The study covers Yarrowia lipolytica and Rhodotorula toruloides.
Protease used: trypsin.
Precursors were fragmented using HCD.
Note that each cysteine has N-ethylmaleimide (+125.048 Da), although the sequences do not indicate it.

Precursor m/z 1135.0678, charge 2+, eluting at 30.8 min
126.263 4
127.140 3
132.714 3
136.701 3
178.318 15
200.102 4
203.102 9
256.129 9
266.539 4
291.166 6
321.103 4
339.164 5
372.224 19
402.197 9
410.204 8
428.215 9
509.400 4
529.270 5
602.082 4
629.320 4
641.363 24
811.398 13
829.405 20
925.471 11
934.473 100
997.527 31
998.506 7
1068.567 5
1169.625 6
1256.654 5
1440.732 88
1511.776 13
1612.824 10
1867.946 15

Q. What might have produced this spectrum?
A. TTAQPGTTAPSSTAPASTPATPQK (0.99)

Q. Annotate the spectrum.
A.
934.473 → y20^2
1440.732 → y15
997.527 → y10
641.363 → y6
829.405 → b9
372.224 → y3
1867.946 → y20
1511.776 → y16
811.398 → b9-18
925.471 → y20-18^2
1612.824 → y17
203.102 → b2
402.197 → b4
428.215 → internal PGTTA
256.129 → b3-18
998.506 → y21^2
1169.625 → y12
1256.654 → y13
1068.567 → y11
200.102 → internal AQ

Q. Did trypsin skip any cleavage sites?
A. No missed sites.

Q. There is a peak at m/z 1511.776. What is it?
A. m/z 1511.776, ion y16, the last 16 residues (APSSTAPASTPATPQK), charge 1+.